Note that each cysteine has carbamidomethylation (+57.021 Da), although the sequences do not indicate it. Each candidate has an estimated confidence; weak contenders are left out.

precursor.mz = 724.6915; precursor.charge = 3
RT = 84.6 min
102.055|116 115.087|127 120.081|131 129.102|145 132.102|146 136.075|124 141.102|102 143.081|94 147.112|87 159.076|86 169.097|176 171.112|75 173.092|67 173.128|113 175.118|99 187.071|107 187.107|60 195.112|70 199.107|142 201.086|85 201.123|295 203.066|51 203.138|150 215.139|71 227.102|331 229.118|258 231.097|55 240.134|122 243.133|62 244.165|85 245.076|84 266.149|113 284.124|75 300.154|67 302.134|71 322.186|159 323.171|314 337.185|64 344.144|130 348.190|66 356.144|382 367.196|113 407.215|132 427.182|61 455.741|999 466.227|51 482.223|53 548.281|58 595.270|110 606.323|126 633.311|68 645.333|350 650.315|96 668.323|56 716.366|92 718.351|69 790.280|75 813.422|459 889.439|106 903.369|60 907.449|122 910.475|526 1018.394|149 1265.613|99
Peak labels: y8(2+) = 455.74, y8 = 910.48, y7 = 813.42, int PEE = 356.14, y5 = 645.33, int PE = 227.10, y5(2+) = 323.17, int PA = 169.10, y2 = 322.19, int TP = 199.11, y7(2+) = 407.22, imm(F) = 120.08, int AA-28 = 115.09, int APA = 240.13, b10 = 907.45, a1 = 102.06, int PAP = 266.15, int PTPA = 367.20, int PAAPEE = 595.27, b10-18 = 889.44, int PA-28 = 141.10, y1 = 175.12, y11 = 1265.61, b7-18 = 650.32, int AA = 143.08, y6 = 716.37, b2 = 201.09, b3-18 = 284.12, int TP-28 = 171.11, b3 = 302.13, int PP = 195.11, y11(2+) = 633.31, a2 = 173.09, int TPT = 300.15, int PAPA = 337.19, int APEE = 427.18, y4 = 548.28, b7 = 668.32, b5-18 = 482.22, int PAAPE = 466.23
Possible peptides:
- EATPTPAPAAPEEPPAPPEFR (prob. 0.99)
Modifications: none | Chemical formula: C98H146N24O32 | Theoretical neutral mass: 2171.0535 Da | Precursor error: -0.4 ppm | Explained intensity: 71% | Bonds covered: 11 of 20 | Protein's organism: Homo sapiens | Residues whose order the peaks leave open: E1-A2, P4-A7, P8-A10, P11-E13, P18-E19

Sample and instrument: The biological source of the sample is Homo sapiens. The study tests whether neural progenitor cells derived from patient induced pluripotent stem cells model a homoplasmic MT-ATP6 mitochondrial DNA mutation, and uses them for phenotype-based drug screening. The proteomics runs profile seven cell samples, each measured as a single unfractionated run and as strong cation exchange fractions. Recorded for this sample: method: strong cation exchange fractionation; extract: strong cation exchange peptide fraction; fraction: SCX fraction 2. The digestion used trypsin. For these spectra the fragmentation method was HCD.